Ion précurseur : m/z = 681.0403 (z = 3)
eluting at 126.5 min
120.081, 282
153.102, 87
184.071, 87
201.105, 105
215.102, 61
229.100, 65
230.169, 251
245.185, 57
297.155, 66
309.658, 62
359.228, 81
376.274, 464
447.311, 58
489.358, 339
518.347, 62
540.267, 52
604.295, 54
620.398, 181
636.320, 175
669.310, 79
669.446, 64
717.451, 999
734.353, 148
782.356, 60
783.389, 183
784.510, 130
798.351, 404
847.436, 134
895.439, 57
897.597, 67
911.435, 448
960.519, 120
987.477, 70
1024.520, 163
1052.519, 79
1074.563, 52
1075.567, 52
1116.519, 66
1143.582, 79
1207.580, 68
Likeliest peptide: (+229.16)-M(+15.99)YEELLNSVPMLK(+229.16)
Confidence in the match: 99%
Error: -2.5 ppm
Backbone bonds with an ion: 9 of 12
From protein: cAMP-dependent protein kinase type II regulatory subunit (Pka-R2, P81900)
Location: 232-244
Organism: Drosophila melanogaster
Order taken from the database: M1-Y2, N7-V9
Fragment annotation:
y1 +K(+229.16) 376.27
y2 +L 489.36
y2^2+ 245.19
y3 +M 620.40
y4 +P 717.45
y4^2+ 359.23
b2 +(+229.16)-M(+15.99)Y 540.27
b3 +E 669.31
b4 +E 798.35
b5 +L 911.44
b6 +L 1024.52
b4-CH4SO 734.35
b5-CH4SO 847.44
b6-CH4SO 960.52
b7-CH4SO 1074.56
b8-H2O 1207.58
int(PM-CO) 201.11
int(PM) 229.10
whole tag 230.17
b7-CH4SO iso1 1075.57

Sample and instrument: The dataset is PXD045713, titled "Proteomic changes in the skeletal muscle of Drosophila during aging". Species: Drosophila melanogaster. Conditions of this sample: run type: fraction series; strain: w1118; material: thorax (skeletal muscle), male; mixed conditions: age 1 week and 8 weeks; fraction: 4. The peptides come from proteins digested with trypsin. Setup: Orbitrap Fusion, HCD.